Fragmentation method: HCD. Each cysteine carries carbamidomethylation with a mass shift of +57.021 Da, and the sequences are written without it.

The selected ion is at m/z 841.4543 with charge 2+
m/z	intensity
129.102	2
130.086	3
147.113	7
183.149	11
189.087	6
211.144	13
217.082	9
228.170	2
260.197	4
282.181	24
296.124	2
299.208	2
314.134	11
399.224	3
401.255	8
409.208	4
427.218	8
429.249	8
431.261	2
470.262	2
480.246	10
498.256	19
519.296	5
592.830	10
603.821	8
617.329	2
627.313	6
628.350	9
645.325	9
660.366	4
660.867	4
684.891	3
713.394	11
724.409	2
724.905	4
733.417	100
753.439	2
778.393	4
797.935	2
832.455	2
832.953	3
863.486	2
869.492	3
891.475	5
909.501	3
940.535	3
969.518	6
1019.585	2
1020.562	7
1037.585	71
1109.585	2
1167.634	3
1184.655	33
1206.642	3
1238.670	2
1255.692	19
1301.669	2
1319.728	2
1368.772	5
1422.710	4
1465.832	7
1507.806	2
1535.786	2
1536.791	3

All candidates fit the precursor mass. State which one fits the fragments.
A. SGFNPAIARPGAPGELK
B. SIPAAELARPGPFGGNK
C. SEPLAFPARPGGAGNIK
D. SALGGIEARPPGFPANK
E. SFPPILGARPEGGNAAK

Answer: C
The b and y ions that match come to 5 for A, 4 for B, 25 for C, 4 for D and 4 for E.

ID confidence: firm
What each peak is: y1-H2O 129.10, y1-NH3 130.09, y1 147.11, internal PL-CO 183.15, a2 189.09, internal PL 211.14, b2 217.08, y2 260.20, internal PLA 282.18, b3-H2O 296.12, b3 314.13, a4 399.22, b4-H2O 409.21, b4 427.22, internal PLAF 429.25, y4 431.26, a5 470.26, b5-H2O 480.25, b5 498.26, y11++ 519.30, y12++ 592.83, a6 617.33, b6-H2O 627.31, y13++ 628.35, b6 645.33, y14++ 684.89, y8 713.39, y15-NH3++ 724.91, y15++ 733.42, y16++ 797.94, p-H2O++ 832.46, p-H2O++ M+1 832.95, y9 869.49, y10 940.54, b9 969.52, y11-NH3 1020.56, y11 1037.59, y12-NH3 1167.63, y12 1184.66, y13-NH3 1238.67, y13 1255.69, y14 1368.77, b15 1422.71, y15 1465.83, a16 1507.81, b16 1535.79, b16 M+1 1536.79